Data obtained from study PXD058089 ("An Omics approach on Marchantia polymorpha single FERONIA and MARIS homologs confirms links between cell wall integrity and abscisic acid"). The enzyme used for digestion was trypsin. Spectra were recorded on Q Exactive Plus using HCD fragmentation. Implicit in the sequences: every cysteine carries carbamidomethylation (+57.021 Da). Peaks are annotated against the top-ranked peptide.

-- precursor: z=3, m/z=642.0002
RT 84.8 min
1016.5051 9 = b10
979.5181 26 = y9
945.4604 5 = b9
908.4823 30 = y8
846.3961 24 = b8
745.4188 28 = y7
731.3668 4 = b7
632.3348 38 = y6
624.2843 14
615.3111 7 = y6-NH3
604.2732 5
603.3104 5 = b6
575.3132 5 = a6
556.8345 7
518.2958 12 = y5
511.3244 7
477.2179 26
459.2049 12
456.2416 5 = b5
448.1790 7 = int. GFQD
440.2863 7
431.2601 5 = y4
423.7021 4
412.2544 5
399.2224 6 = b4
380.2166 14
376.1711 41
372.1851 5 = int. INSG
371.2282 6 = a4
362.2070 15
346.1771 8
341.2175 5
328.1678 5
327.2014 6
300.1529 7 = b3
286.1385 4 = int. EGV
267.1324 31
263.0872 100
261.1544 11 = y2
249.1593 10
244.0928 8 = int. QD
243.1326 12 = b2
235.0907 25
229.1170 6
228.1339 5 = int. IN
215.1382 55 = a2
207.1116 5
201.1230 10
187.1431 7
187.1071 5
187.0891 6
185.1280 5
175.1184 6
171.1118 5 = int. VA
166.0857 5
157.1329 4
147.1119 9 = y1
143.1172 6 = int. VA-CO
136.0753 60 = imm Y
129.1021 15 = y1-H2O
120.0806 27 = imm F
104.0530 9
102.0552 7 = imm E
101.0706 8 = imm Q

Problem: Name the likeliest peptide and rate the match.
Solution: LEGVGFQDVAYINSGLNK
Confidence: 99%